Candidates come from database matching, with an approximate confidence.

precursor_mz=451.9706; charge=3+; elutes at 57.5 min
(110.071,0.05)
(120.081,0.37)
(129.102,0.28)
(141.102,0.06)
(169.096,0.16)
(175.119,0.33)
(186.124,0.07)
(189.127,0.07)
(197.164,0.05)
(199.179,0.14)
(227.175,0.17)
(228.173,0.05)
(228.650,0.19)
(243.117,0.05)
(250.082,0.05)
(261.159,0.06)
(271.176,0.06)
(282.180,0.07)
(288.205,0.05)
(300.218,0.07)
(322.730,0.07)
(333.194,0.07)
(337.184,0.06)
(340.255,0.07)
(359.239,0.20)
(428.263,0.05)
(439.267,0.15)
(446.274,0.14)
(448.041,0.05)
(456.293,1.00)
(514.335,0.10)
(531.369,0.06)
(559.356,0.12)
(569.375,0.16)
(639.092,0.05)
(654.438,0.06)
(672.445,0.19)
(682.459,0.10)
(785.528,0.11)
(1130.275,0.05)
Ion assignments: imm F at 120.081; internal PA-CO at 141.102; internal PA at 169.096; y1 at 175.119; internal GK at 186.124; internal LL-CO at 199.179; internal LL at 227.175; y4++ at 228.650; y2-NH3 at 271.176; internal LPA at 282.180; y2 at 288.205; b3 at 333.194; y3 at 359.239; b4-H2O at 428.263; y4-NH3 at 439.267; b4 at 446.274; y4 at 456.293; b5 at 559.356; y5 at 569.375; b6-H2O at 654.438; b6 at 672.445; y6 at 682.459; b7 at 785.528
Top candidate: FGKLLLLLPALR, 0.99
Modifications: none; Molecular formula: C67H116N16O13; Bond coverage: 9 of 11; Neutral mass: 1352.890 Da

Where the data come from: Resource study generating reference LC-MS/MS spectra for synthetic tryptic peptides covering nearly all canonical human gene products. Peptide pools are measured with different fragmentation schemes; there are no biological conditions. Recorded for this sample: run type: standard. Fragmentation was carried out by HCD. These are synthetic peptides, not a digest.